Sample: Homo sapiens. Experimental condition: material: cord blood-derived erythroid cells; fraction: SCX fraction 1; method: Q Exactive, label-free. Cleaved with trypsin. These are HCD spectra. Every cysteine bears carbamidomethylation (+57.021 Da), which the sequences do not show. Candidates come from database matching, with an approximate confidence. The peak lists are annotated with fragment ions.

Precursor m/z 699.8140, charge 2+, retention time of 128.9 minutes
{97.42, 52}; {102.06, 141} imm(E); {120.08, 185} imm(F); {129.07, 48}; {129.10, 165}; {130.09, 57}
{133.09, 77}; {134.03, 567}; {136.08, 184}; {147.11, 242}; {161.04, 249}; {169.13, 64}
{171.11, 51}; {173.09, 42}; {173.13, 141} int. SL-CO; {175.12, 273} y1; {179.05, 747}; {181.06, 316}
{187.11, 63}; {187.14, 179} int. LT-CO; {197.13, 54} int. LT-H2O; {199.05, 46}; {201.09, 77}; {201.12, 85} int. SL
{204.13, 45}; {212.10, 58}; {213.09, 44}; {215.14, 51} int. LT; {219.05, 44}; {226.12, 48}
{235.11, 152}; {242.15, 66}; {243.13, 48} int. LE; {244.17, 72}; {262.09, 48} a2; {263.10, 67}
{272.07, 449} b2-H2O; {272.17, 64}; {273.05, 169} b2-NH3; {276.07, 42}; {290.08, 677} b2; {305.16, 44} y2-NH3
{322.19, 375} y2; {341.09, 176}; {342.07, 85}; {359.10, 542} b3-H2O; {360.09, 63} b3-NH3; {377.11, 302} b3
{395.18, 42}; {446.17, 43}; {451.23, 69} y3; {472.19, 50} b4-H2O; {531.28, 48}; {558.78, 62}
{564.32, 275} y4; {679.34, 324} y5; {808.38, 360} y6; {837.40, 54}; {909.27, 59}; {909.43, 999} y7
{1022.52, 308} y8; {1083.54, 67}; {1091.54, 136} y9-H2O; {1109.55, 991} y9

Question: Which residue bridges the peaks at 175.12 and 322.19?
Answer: The two peaks differ by 147.07; this matches phenylalanine (F), residue mass 147.07.

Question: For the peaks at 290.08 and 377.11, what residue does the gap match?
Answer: The gap equals 87.03 and corresponds to serine (S), which has a residue mass of 87.03.

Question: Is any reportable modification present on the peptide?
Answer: Yes, it carries deamidation on Q2.

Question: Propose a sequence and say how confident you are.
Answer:
  CQ[+0.9840]SLTEDLEFR (confidence 99%)

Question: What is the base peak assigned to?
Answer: The peak at m/z 909.43 is the ion y7, which here means the last 7 residues (TEDLEFR), charge 1+.

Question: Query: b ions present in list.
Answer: b2 and b3.

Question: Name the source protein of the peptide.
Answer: Lamin-B1 (LMNB1, P20700), residues 198 to 208.